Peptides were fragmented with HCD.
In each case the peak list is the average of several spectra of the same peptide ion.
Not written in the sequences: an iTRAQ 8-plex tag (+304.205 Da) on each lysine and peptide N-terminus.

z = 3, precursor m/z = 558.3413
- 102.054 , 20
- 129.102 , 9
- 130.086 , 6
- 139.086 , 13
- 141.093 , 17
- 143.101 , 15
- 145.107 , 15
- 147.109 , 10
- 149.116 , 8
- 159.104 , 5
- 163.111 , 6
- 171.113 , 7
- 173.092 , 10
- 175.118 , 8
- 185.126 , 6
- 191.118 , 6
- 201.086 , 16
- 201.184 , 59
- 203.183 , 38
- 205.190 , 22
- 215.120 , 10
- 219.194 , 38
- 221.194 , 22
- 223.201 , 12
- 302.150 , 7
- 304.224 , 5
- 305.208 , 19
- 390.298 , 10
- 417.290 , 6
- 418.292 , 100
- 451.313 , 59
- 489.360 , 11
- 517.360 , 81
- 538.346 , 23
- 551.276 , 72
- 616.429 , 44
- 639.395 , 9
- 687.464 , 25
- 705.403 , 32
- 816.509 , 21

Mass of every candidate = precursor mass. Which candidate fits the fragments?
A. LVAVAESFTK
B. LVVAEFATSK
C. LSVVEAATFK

Best fit: B

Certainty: 0.99
Peak identities: 102.054: E immonium, 171.113: internal-VA, 173.092: internal-AT, 201.086: internal-AE, 305.208: tag ion, 390.298: a1, 418.292: b1, 451.313: y1, 517.360: b2, 538.346: y2, 616.429: b3, 639.395: y3, 687.464: b4, 816.509: b5